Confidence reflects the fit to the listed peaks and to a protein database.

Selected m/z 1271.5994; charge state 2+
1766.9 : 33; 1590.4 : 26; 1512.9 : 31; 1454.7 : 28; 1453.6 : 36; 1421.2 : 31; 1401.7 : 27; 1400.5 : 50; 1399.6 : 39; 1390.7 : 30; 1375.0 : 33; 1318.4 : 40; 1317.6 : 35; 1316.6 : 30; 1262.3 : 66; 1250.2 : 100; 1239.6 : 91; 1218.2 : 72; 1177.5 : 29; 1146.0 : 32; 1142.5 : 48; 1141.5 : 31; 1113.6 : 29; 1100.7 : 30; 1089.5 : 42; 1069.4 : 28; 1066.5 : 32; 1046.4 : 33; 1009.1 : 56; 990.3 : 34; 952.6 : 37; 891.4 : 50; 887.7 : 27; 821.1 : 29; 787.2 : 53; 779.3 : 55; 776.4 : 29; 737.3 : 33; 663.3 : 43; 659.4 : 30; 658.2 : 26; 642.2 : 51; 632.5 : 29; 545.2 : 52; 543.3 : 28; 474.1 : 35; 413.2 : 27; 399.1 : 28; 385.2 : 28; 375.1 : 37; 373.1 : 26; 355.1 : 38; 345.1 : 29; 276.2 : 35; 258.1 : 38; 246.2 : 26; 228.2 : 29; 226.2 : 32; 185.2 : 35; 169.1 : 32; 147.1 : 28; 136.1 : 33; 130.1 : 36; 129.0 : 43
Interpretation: (+43.01)-AM(+15.99)TYHLDVVSAEQQMFSGLVEK (medium)
Ion assignments:
147.1: y1
276.2: y2
375.1: y3
545.2: y5
632.5: y6
779.3: y7
1453.6: y13
1766.9: y16
1009.1: y18++
1141.5: y20++
663.3: b5
776.4: b6
891.4: b7
990.3: b8
1089.5: b9
129.0: y1-H2O
345.1: b3-H2O
1262.3: prec-H2O++
136.1: Imm-Y
1454.7: y13 isotope

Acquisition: Cleaved with trypsin. Fragmentation was carried out by HCD, with Orbitrap Fusion as the instrument. Fragments were measured at unit resolution, so match them within 0.5 m/z.